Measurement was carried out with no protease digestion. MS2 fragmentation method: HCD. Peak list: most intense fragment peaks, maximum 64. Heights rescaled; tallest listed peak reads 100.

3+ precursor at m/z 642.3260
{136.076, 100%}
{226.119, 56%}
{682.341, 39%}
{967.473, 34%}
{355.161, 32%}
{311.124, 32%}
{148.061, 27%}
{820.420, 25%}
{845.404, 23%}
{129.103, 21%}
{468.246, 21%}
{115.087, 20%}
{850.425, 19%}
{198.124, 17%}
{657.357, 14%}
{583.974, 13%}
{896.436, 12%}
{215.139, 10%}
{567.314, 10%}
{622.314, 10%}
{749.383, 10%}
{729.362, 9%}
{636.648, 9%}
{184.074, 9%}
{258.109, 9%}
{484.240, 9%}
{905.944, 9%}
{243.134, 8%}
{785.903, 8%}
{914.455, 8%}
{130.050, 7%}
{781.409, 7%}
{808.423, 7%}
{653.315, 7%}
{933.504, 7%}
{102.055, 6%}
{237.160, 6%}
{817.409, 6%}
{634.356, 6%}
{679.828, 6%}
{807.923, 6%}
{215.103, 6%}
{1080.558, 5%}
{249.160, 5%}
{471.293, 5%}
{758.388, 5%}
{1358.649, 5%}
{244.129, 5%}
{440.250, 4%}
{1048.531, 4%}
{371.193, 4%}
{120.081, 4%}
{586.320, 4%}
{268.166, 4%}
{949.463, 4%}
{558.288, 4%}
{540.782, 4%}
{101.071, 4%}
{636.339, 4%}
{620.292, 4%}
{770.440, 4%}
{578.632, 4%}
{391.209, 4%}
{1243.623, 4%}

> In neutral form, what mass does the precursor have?
1923.956 Da, i.e. (m/z − 1.00728) × 3.

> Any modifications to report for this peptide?
No, none to report.

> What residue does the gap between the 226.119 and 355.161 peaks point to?
The gap is 129.042, which matches glutamate (E), residue mass 129.043.

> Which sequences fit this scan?
PQEIVDYIADKKDVYE
Confidence in the match: 99%

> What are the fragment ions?
101.07 is imm. Q, 102.06 is imm. E, 130.05 is y1-H2O, 136.08 is imm. Y, 148.06 is y1, 198.12 is a2, 215.10 is VD internal, 215.14 is EI-CO internal, 226.12 is b2, 243.13 is EI internal, 244.13 is DK internal, 258.11 is QE internal, 311.12 is y2, 355.16 is b3, 371.19 is QEI internal, 391.21 is y6(2+), 440.25 is a4, 468.25 is b4, 471.29 is KKDV internal, 484.24 is y8(2+), 540.78 is y9(2+), 567.31 is b5, 622.31 is y10(2+), 636.65 is precursor-NH3(3+), 653.32 is y5, 679.83 is y11(2+), 682.34 is b6, 729.36 is y12(2+), 749.38 is b13-H2O(2+), 758.39 is b13(2+), 781.41 is y6, 785.90 is y13(2+), 807.92 is b14(2+), 808.42 is b14(2+) 13C, 817.41 is a7, 845.40 is b7, 850.43 is y14(2+), 896.44 is y7, 905.94 is y15-NH3(2+), 914.46 is y15(2+), 949.46 is y8-H2O, 967.47 is y8, 1080.56 is y9, 1243.62 is y10, 1358.65 is y11

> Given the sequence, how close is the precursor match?
The expected m/z is 642.3228, making the error +5.0 ppm.